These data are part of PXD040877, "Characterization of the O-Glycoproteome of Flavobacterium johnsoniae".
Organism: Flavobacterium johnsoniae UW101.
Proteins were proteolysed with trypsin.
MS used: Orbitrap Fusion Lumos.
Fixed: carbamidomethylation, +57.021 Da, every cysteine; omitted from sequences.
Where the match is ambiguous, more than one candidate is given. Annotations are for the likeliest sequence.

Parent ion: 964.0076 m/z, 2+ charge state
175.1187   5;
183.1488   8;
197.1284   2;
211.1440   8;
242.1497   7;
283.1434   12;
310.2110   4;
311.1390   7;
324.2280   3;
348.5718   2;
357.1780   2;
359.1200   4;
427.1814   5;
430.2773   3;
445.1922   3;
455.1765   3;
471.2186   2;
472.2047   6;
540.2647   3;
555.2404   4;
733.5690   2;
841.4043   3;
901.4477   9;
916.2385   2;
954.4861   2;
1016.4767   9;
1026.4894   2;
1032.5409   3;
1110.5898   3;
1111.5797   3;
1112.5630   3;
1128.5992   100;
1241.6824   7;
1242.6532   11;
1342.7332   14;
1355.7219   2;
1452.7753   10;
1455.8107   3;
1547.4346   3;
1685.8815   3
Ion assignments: 175.12 = y1, 430.28 = y4, 1128.60 = y11, 1241.68 = y12, 1342.73 = y13, 1455.81 = y14, 1685.88 = y16, 242.15 = b2, 357.18 = b3, 472.20 = b4, 1110.59 = y11-18, 1111.58 = y11-17, 455.18 = b4-17, 183.15 = internal IP-28, 211.14 = internal IP, 359.12 = internal QN[Deamidated]D, 445.19 = internal N[Deamidated]DIT
Best match: LQN[Deamidated]DITIPGSSQIEAAIR
Estimated probability: 90%
Modified residues: deamidation on N3
Explained intensity: 64%
Bonds covered: 8 of 17
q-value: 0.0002
Protein match: VWFA domain-containing protein (Fjoh_2058, A5FI82)
Position in protein: 275-292
Organism: Flavobacterium johnsoniae
Measured neutral mass: 1926.001 Da
Stretches of unproven order: L1-Q2, P8-E14, A15-I17